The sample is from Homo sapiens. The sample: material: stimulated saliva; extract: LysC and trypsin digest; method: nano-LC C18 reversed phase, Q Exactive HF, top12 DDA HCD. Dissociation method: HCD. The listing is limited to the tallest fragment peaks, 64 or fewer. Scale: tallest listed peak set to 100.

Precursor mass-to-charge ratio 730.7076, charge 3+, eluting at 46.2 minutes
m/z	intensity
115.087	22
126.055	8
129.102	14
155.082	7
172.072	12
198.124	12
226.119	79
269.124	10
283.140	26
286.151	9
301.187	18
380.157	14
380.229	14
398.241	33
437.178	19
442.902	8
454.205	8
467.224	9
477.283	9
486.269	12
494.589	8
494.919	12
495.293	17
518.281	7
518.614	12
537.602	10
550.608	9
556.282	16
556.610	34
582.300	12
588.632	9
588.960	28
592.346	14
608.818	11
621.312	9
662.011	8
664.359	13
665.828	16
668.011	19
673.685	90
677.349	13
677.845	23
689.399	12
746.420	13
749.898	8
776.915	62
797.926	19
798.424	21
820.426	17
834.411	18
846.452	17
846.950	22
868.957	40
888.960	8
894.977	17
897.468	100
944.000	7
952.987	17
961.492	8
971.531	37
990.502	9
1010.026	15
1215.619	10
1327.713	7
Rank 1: GNPQGPSPQGGNKPQGPPPPPGK (very high, 99%)
Calculated monoisotopic mass: 2189.0978 Da | Mass error: +1.5 ppm | Explained intensity: 63% | Cleavages seen: 14 of 22 | Protein: Basic salivary proline-rich protein 1 (PRB1, P04280) | Residues: 34-56 | Protein's organism: Homo sapiens | Neutral mass: 2189.101 Da
Fragment matches:
115.087	22	?
126.055	8	?
129.102	14	y1-H2O
155.082	7	int(GP)
172.072	12	b2
198.124	12	int(PQ-CO)
226.119	79	int(PQ)
269.124	10	b3
283.140	26	int(PQG)
286.151	9	?
301.187	18	y3
380.157	14	b4-NH3
380.229	14	y4-H2O
398.241	33	y4
437.178	19	b5-NH3
442.902	8	?
454.205	8	b5
467.224	9	int(PQGPS)
477.283	9	?
486.269	12	y10 2+
494.589	8	?
494.919	12	?
495.293	17	y5
518.281	7	?
518.614	12	?
537.602	10	?
550.608	9	?
556.282	16	?
556.610	34	?
582.300	12	int(PQGGNK)
588.632	9	?
588.960	28	?
592.346	14	y6
608.818	11	?
621.312	9	?
662.011	8	?
664.359	13	y14 2+
665.828	16	?
668.011	19	?
673.685	90	y21 3+
677.349	13	?
677.845	23	?
689.399	12	y7
746.420	13	y8
749.898	8	?
776.915	62	y16 2+
797.926	19	?
798.424	21	?
820.426	17	y17 2+
834.411	18	?
846.452	17	?
846.950	22	?
868.957	40	y18 2+
888.960	8	y19-NH3 2+
894.977	17	?
897.468	100	y19 2+
944.000	7	?
952.987	17	y20-NH3 2+
961.492	8	y20 2+
971.531	37	y10
990.502	9	?
1010.026	15	y21 2+
1215.619	10	?
1327.713	7	y14